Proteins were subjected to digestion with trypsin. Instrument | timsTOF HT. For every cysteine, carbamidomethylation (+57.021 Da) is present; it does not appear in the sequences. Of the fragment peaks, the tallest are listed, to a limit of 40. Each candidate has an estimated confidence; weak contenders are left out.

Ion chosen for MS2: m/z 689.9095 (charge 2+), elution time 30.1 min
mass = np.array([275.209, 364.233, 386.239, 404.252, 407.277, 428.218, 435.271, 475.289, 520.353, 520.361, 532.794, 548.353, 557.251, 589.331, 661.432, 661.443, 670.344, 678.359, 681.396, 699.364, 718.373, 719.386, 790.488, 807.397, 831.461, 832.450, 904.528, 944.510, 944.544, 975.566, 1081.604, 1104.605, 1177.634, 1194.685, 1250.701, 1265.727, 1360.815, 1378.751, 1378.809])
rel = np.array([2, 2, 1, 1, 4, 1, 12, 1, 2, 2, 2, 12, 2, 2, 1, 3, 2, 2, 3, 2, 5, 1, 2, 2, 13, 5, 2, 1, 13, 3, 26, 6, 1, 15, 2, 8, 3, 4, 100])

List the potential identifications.
IALHIIENAEKK
P(correct): 0.99

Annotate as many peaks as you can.
275.209 y2
364.233 int. LHI
386.239 y3-H2O
404.252 y3
407.277 a4
428.218 int. IENA
435.271 b4
475.289 y4
520.361 a5
532.794 y9-NH3++
548.353 b5
589.331 y5
661.443 b6
681.396 parent-NH3++
718.373 y6
790.488 b7
831.461 y7
904.528 b8
944.544 y8
975.566 b9
1081.604 y9
1104.605 b10
1194.685 y10
1265.727 y11
1378.809 parent

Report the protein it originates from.
Cysteine synthase family protein (D1632_11580, A0A3M7L8C9), residues 48 to 59; the same sequence is also encoded elsewhere (other genes: 2).